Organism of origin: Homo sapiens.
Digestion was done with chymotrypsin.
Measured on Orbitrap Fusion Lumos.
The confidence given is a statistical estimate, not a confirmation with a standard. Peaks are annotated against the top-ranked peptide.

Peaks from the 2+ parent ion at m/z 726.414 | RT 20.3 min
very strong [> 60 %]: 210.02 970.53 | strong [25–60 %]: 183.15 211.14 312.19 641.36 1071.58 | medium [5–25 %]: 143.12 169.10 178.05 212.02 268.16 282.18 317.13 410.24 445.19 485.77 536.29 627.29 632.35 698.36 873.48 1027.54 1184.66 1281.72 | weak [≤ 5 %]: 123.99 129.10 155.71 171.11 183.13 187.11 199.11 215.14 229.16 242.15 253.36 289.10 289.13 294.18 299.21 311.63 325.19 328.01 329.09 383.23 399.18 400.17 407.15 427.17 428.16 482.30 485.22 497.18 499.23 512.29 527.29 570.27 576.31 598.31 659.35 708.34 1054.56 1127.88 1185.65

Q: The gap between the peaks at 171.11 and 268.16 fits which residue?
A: The gap amounts to 97.05; the matching residue is proline (P) at residue mass 97.05.

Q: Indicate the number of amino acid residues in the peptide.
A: The peptide has 13 residues.

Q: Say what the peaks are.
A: 659.35 is y5 | 873.48 is y7 | 970.53 is y8 | 485.77 is y8 2+ | 1071.58 is y9 | 536.29 is y9 2+ | 1184.66 is y10 | 1281.72 is y11 | 641.36 is y11 2+ | 171.11 is b2 | 268.16 is b3 | 482.30 is b5 | 242.15 is y2-H2O | 632.35 is y11-H2O 2+ | 143.12 is a2 | 183.15 is int PI-CO | 199.11 is int TP | 211.14 is int PI | 215.14 is int IT | 294.18 is int PIT-H2O | 312.19 is int PIT

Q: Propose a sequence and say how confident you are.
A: AVPITPTLNREQL (99%)